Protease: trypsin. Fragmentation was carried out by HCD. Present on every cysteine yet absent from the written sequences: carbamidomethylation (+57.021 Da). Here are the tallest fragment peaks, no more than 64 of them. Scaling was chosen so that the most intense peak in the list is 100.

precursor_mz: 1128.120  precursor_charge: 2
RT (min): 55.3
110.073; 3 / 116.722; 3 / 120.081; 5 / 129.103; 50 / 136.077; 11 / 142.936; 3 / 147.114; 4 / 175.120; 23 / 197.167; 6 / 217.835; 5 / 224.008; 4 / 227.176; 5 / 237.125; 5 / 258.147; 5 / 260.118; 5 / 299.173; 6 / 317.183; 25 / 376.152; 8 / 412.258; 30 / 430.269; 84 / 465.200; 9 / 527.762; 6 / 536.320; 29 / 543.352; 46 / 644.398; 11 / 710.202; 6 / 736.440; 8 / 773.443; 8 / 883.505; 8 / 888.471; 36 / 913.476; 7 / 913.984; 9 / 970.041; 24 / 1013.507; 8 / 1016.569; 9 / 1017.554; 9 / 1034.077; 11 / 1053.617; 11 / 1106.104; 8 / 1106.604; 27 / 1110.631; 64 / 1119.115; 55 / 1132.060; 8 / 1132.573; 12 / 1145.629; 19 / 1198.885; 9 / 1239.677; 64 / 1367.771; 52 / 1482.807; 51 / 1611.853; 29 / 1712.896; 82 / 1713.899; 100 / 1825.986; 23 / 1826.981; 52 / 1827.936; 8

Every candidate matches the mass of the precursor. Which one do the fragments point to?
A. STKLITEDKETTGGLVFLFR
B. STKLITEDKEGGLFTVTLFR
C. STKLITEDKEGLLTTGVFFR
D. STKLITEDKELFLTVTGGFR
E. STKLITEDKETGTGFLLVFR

B, i.e. STKLITEDKEGGLFTVTLFR.

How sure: 99%
Matched peaks: 120.081 = F immonium; 175.120 = y1; 227.176 = internal LI; 258.147 = internal KE; 299.173 = b3-H2O; 317.183 = b3; 412.258 = b4-H2O; 430.269 = b4; 536.320 = y4; 543.352 = b5; 644.398 = b6; 736.440 = y6; 773.443 = b7; 883.505 = y7; 888.471 = b8; 970.041 = y17^2; 1016.569 = b9; 1034.077 = y18^2; 1053.617 = y9; 1110.631 = y10; 1119.115 = p-H2O^2; 1239.677 = y11; 1367.771 = y12; 1482.807 = y13; 1611.853 = y14; 1712.896 = y15; 1713.899 = y15 13C; 1825.986 = y16